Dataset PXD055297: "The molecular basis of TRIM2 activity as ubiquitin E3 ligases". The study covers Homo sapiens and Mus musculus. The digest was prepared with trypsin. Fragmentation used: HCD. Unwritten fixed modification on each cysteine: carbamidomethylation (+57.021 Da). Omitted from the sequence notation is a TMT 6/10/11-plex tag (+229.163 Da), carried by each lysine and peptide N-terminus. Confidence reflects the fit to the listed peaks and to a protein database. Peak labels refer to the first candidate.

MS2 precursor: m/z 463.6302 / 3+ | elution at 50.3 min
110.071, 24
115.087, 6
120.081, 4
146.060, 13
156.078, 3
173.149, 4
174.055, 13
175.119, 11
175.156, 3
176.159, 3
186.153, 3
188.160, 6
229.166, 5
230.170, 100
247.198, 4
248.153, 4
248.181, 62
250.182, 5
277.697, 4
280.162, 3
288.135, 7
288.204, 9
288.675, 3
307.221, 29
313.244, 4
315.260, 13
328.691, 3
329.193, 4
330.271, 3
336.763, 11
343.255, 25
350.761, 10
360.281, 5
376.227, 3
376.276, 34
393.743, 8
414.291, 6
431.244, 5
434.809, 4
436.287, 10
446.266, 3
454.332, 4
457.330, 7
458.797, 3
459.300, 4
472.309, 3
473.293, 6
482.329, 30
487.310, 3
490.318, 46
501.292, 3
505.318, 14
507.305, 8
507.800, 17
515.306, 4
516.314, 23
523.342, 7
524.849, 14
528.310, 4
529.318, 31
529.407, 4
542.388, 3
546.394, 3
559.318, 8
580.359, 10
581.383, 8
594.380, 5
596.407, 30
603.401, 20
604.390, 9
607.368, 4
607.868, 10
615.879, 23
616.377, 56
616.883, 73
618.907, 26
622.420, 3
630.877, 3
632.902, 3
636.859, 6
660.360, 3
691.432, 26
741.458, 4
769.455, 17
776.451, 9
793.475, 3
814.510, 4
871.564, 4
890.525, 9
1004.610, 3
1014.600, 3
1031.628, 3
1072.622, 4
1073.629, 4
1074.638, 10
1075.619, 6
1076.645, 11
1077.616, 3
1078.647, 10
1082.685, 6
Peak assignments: y1 +K at 376.28, y2 +N at 490.32, y3 +I at 603.40, y4 +W[Trp->Kynurenin] at 793.48, y5 +P at 890.53, b1 +I at 343.26, b2 2+ +R at 250.18, b3 +P at 596.41, b4 2+ +W[Trp->Kynurenin] at 393.74, b6 2+ +IN at 507.31, y2-H2O at 472.31, y2-NH3 at 473.29, y4-NH3 at 776.45, y6-NH3 2+ at 515.31, b2-NH3 at 482.33, b4-NH3 at 769.46, a1 at 315.26, cleaved tag at 230.17
Proposed peptide: IRPW[Trp->Kynurenin]INK
Conf.: good, 90%
Chemical formula: C59[13C]8H111N15[15N]2O14 | Calculated mass: 1387.8705 Da | Precursor mass error: -1.3 ppm | Share of listed intensity explained: 32% | Neutral mass: 1387.869 Da